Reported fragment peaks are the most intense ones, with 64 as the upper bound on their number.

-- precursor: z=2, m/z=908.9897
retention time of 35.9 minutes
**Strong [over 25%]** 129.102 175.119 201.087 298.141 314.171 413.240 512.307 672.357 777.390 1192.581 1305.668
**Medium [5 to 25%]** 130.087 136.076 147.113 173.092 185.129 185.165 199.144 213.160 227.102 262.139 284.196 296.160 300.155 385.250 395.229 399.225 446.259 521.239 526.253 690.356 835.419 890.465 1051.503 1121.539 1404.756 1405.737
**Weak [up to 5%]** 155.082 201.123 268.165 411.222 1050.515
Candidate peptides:
#1 EAIVVIAATNYPEAIDK (confident, 99%)
PTMs: none; Mass error: +1.7 ppm; Backbone bonds with an ion: 12 of 16; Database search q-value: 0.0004; Organism: Leishmania mexicana; Order taken from the database: E1-A2, T9-N10, P12-E13, A14-I15
Interpreted peaks: 672.357 -> y6+, 314.171 -> b3+, 201.087 -> b2+, 413.240 -> b4+, 1305.668 -> y12+, 129.102 -> y1-H2O+, 512.307 -> b5+, 1192.581 -> y11+, 298.141 -> int(PEA), 1121.539 -> y10+, 526.253 -> int(PEAID), 262.139 -> y2+, 147.113 -> y1+, 835.419 -> y7+, 300.155 -> int(AID), 173.092 -> a2+, 213.160 -> int(IV), 136.076 -> immonium Y, 446.259 -> y4+, 185.129 -> int(AI), 227.102 -> int(PE), 395.229 -> b4-H2O+, 296.160 -> b3-H2O+, 185.165 -> int(IV-CO), 130.087 -> y1-NH3+, 199.144 -> int(VV), 284.196 -> int(AIV), 1050.515 -> y9+, 411.222 -> int(PEAI)

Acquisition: The origin of the sample is Leishmania mexicana MHOM/GT/2001/U1103. Conditions of this sample: run type: fraction series; time: promastigote stage; material: deflagellated cell bodies; extract: detergent-soluble (1% octylglucoside supernatant); fraction: gel slice 3. The sample was digested using trypsin. Acquisition was done on Q Exactive.